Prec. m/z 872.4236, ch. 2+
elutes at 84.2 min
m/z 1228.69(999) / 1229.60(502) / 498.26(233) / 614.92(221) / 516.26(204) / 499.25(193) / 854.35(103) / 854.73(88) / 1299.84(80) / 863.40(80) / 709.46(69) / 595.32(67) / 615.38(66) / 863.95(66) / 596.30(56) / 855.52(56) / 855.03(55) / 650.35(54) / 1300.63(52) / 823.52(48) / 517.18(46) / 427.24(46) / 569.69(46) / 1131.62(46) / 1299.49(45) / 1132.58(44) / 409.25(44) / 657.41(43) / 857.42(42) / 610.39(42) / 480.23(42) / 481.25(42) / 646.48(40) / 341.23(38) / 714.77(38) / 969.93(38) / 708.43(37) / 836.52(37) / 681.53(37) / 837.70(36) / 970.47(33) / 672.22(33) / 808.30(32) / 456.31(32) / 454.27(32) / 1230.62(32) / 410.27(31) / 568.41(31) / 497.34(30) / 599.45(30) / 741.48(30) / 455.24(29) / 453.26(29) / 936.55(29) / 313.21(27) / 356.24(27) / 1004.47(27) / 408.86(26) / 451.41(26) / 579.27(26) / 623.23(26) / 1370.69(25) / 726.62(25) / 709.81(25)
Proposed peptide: NTASAAPPLLNDC[Carbamidomethyl]MIR [0.90]
Modifications: carbamidomethylation on C13
Formula: C72H122N22O24S2
Monoisotopic mass: 1742.8444 Da
Error: -6.7 ppm
Matched intensity: 57%
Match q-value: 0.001
Protein match: Uroporphyrinogen decarboxylase (AB1Y20_015118, A0AB34JZU2)
Position in protein: 66-81
Taxon: Prymnesium parvum
Precursor neutral mass: 1742.833 Da
Identified fragments: y4+ = 579.27, y6+ = 808.30, y9+ = 1131.62, y10+ = 1228.69, y10++ = 614.92, y11+ = 1299.84, y11++ = 650.35, y12+ = 1370.69, b6+ = 516.26, b9+ = 823.52, b10+ = 936.55, b4-H2O+ = 356.24, b5-H2O+ = 427.24, b6-H2O+ = 498.26, b7-H2O+ = 595.32, p-H2O++ = 863.40, b6+ isotope = 517.18, y10+ isotope = 1229.60

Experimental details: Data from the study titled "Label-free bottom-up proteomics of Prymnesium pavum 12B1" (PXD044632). The sample analysed here came from Prymnesium parvum. Conditions of this sample: strain: 12B1; material: lyophilized cell pellet; extract: tryptic peptides (urea/SDS lysate). For digestion, trypsin was used. How were the spectra acquired? On Orbitrap Fusion, using CID. Fragments were measured at unit resolution, so match them within 0.5 m/z.